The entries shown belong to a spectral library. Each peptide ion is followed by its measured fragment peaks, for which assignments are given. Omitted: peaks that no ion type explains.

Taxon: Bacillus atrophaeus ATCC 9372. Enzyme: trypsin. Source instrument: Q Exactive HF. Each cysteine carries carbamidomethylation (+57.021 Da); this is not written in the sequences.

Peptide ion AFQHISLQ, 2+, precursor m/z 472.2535
- 84.045  2698 <Imm-Q-17>
- 86.097  10000 <Imm-L/I>
- 101.071  1842 <Imm-Q>
- 110.072  1561 <Imm-H>
- 120.081  2722 <Imm-F>
- 129.066  518 <y1-18>
- 130.050  5859 <y1-17>
- 147.076  7197 <y1>
- 191.118  2083 <a2>
- 219.112  771 <b2>
- 243.134  1063 <y2-17>
- 260.160  927 <y2>
- 379.210  535 <int. QHI>
- 456.232  551 <a4>
- 484.233  1064 <b4>
- 569.319  540 <a5>
- 597.317  1216 <b5>
- 666.335  1334 <b6-18>
- 684.346  1115 <b6>
Posterior probability: 0.99

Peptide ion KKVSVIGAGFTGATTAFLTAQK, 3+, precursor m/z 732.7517
- 171.112  2538 <int. IG>
- 173.091  4574 <int. AT>
- 185.164  6875 <int. VI-28>
- 213.159  3644 <int. VI>
- 242.148  1793 <int. IGA>
- 258.144  2183 <y2-17>
- 270.180  1862 <int. VIG>
- 346.205  2491 <y3>
- 447.256  6224 <y4>
- 560.340  5402 <y5>
- 650.370  2244 <b14-18^2+>
- 707.402  9083 <y6>
- 778.439  6571 <y7>
- 840.524  3899 <b9>
- 879.495  10000 <y8>
- 980.529  7037 <y9>
- 987.578  4639 <b10>
- 1051.575  2816 <y10>
- 1090.584  2263 <y11-18>
- 1108.588  7509 <y11>
- 1209.630  4107 <y12>
Posterior probability: 0.99

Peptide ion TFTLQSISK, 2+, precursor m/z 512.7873
- 74.060  807 <a1>
- 84.045  528 <Imm-Q-17>
- 84.081  1425 <Imm-K-17>
- 86.097  2886 <Imm-L/I>
- 101.071  1075 <Imm-Q>
- 120.081  2175 <Imm-F>
- 129.102  1736 <y1-18>
- 130.086  574 <y1-17>
- 147.112  680 <y1>
- 221.128  10000 <a2>
- 234.144  878 <y2>
- 242.147  394 <int. LQ>
- 249.123  1969 <b2>
- 329.180  303 <int. LQS>
- 332.160  387 <b3-18>
- 343.196  340 <int. TLQ>
- 347.230  277 <y3>
- 350.169  295 <b3>
- 430.230  371 <int. TLQS>
- 434.262  1182 <y4>
- 453.258  663 <y8-18^2+>
- 453.754  303 <y8-17^2+>
- 503.783  355 <parent-18^2+>
- 545.289  621 <y5-17>
- 562.316  1218 <y5>
- 675.401  1137 <y6>
- 776.449  3950 <y7>
Posterior probability: 0.99

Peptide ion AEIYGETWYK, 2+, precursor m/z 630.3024
- 102.055  1682 <Imm-E>
- 129.102  5000 <y1-18>
- 130.086  974 <y1-17>
- 136.075  3005 <Imm-Y>
- 147.112  1716 <y1>
- 159.091  752 <Imm-W>
- 173.091  5181 <a2>
- 201.086  10000 <b2>
- 215.138  822 <int. EI-28>
- 243.132  1044 <int. EI>
- 286.175  576 <a3>
- 310.175  2219 <y2>
- 314.169  2023 <b3>
- 350.132  544 <int. YGE>
- 451.180  643 <int. YGET>
- 496.253  1573 <y3>
- 597.303  2546 <y4>
- 783.366  5752 <y6>
- 946.429  6997 <y7>
Posterior probability: 0.99

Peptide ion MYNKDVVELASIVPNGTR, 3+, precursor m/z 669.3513
- 173.128  439 <int. SI-28>
- 175.118  675 <y1>
- 201.123  573 <int. SI>
- 229.117  365 <int. VE>
- 267.117  799 <a2>
- 272.644  1155 <y5^2+>
- 295.110  366 <b2>
- 430.205  261 <y4-17>
- 447.229  483 <y4>
- 490.232  1008 <b8^2+>
- 526.267  257 <y5-18>
- 527.257  765 <y5-17>
- 544.282  10000 <y5>
- 546.775  435 <b9^2+>
- 616.802  320 <b11-18^2+>
- 617.301  412 <b11-17^2+>
- 643.350  5264 <y6>
- 652.276  387 <b5>
- 751.343  909 <b6>
- 756.435  2097 <y7>
- 843.466  4541 <y8>
- 850.411  981 <b7>
- 857.420  354 <b16-17^2+>
- 896.484  326 <y9-18>
- 914.505  1859 <y9>
- 979.455  2798 <b8>
- 1092.539  475 <b9>
- 1163.568  266 <b10>
- 1232.596  891 <b11-18>
- 1250.595  313 <b11>
Posterior probability: 0.99